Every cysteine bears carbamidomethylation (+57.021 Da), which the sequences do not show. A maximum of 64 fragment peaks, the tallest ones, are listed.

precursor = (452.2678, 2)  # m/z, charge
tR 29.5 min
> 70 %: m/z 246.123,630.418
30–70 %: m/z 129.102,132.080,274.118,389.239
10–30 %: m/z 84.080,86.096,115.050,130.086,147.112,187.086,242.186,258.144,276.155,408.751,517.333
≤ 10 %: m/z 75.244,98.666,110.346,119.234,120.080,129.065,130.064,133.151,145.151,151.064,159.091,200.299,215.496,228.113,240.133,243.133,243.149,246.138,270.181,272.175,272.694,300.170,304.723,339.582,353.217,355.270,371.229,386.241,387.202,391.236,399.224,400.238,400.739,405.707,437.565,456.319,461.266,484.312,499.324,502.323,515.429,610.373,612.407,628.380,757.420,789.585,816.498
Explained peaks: immonium K-NH3 = 84.080 | immonium L/I = 86.096 | y1-H2O = 129.102 | y1-NH3 = 130.086 | y1 = 147.112 | immonium W = 159.091 | int(LK) = 242.186 | int(LE) = 243.133 | a2 = 246.123 | y2-H2O = 258.144 | int(WL-CO) = 272.175 | b2 = 274.118 | y2 = 276.155 | int(WL) = 300.170 | int(LKL) = 355.270 | y3-H2O = 371.229 | b3 = 387.202 | y3 = 389.239 | y6-NH3++ = 400.238 | y6++ = 408.751 | int(LKLE) = 484.312 | y4-H2O = 499.324 | y4 = 517.333 | b5-H2O = 610.373 | y5-H2O = 612.407 | b5 = 628.380 | y5 = 630.418 | b6 = 757.420 | y6 = 816.498
Possible identities:
1. SWLKLEK, 99%
Theoretical neutral mass: 902.5226 Da
Intensity explained: 75%
Cleavages seen: 6 of 6
Precursor neutral mass: 902.521 Da

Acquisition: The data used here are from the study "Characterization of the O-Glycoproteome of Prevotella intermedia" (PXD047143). Sample source (organism): Prevotella intermedia ATCC 25611 = DSM 20706. The sample: strain: ATCC 25611. Protease used: trypsin. Data were collected on Orbitrap Fusion Lumos.